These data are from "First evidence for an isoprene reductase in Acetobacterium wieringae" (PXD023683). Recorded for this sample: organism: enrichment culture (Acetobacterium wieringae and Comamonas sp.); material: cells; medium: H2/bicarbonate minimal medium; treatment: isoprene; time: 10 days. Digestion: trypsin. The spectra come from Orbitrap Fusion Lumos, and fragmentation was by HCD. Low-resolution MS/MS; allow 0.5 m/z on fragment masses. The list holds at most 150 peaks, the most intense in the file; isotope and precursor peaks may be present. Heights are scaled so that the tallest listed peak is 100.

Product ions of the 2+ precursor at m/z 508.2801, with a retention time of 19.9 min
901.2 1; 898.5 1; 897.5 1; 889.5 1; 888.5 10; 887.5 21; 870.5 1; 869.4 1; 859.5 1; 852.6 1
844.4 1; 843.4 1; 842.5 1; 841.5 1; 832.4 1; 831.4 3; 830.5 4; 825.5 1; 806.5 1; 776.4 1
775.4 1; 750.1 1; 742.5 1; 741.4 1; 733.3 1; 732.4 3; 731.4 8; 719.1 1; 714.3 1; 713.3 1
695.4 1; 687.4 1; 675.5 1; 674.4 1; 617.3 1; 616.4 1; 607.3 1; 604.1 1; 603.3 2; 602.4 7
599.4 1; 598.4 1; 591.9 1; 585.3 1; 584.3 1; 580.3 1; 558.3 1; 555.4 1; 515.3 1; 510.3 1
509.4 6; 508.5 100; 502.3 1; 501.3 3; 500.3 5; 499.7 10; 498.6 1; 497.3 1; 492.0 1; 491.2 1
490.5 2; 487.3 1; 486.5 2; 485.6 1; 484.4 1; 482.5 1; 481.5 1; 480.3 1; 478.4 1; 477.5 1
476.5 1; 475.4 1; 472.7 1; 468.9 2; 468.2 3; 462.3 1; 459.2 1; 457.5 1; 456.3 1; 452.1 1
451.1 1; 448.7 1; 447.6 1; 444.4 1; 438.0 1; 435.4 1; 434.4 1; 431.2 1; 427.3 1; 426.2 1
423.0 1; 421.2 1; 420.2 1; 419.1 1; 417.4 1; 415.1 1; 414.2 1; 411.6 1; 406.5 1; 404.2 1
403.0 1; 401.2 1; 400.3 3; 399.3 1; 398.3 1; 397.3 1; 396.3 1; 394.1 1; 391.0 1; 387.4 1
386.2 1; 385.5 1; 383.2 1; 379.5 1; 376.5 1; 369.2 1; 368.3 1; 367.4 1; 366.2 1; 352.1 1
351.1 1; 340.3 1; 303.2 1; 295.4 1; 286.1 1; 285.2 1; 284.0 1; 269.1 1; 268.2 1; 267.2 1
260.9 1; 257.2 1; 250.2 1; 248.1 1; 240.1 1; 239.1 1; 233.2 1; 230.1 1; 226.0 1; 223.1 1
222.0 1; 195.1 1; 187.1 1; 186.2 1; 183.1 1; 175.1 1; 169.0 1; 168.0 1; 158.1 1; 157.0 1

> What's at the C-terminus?
Arginine, R.

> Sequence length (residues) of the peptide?
9 residues long.

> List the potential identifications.
KGVETTPQR
Certainty: 99%

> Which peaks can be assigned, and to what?
y8 at 887.5; precursor-H2O++ at 499.7; y8 M+1 at 888.5; y6 at 731.4; y5 at 602.4; y7 at 830.5; y7 M+1 at 831.4; y6 M+1 at 732.4; y3 at 400.3; y4 at 501.3; y5 M+1 at 603.3; b6 at 616.4; y1 at 175.1; b4 at 414.2; y3-NH3 at 383.2; b2 at 186.2; b4-H2O at 396.3; b8 at 841.5; b3-H2O at 267.2; y8-H2O at 869.4; b6 M+1 at 617.3; a3 at 257.2; y4 M+1 at 502.3; b8 M+1 at 842.5; b6-NH3 at 599.4; y8-H2O M+1 at 870.5; b5-H2O at 497.3; y3 M+1 at 401.2

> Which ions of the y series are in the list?
y1, y3, y4, y5, y6, y7 and y8.